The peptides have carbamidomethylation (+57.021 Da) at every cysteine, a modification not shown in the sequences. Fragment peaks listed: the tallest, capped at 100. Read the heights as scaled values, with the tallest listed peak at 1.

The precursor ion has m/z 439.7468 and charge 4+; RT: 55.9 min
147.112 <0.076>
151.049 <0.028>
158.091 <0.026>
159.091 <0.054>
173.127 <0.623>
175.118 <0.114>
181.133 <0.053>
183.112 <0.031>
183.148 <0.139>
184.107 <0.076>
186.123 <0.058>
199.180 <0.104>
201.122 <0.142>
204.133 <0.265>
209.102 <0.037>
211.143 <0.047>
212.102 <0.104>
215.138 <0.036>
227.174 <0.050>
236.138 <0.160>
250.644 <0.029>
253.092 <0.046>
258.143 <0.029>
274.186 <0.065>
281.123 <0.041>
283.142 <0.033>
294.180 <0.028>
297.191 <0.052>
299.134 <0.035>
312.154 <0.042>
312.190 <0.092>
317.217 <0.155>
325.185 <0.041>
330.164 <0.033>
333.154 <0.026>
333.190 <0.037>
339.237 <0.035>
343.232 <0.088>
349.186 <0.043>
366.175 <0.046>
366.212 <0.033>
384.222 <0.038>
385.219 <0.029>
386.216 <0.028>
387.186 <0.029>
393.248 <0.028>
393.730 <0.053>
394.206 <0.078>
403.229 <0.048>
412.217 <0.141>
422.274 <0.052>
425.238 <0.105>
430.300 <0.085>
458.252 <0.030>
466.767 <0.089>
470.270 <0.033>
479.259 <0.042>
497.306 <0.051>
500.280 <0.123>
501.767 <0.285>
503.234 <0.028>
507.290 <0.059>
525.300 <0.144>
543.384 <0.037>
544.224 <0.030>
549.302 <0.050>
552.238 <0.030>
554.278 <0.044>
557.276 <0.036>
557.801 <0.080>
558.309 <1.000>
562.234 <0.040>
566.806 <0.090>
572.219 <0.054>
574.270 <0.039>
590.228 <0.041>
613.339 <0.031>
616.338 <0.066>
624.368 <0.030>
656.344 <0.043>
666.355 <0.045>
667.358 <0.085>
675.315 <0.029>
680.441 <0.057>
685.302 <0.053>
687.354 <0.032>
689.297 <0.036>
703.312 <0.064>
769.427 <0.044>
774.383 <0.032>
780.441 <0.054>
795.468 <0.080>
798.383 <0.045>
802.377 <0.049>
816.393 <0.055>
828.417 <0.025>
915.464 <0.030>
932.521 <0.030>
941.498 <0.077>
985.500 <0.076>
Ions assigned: y1 +K 147.112 | y2 +G 204.133 | y3 +L 317.217 | y4 +L 430.300 | y5 +L 543.384 | y6 +H 680.441 | y7 +D 795.468 | y8 +H 932.521 | y8^2 466.767 | y10^2 +EA 566.806 | y11^2 +V 616.338 | b3 +GT(-h2o)A 212.102 | b4 +I 325.185 | b5 +S 412.217 | b6 +L 525.300 | b7 +V 624.368 | y2-18 186.123 | y8-17^2 458.252 | y10-18^2 557.801 | b5-18 394.206 | b6-18 507.290 | a3 184.107 | a4 297.191 | a5 384.222 | a6 497.306 | int DHL 366.175 | int DHLL 479.259 | int HDHL 503.234
Best hit: GT(-h2o)AISLVEAHDHLLLGK, 0.75; or GTAIS(-h2o)LVEAHDHLLLGK, 0.10
Too few site-determining ions to place the modification firmly.
Observed mass: 1754.958 Da

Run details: The protease here was trypsin. Instrument used: Orbitrap Fusion Lumos. Fragmentation used: HCD.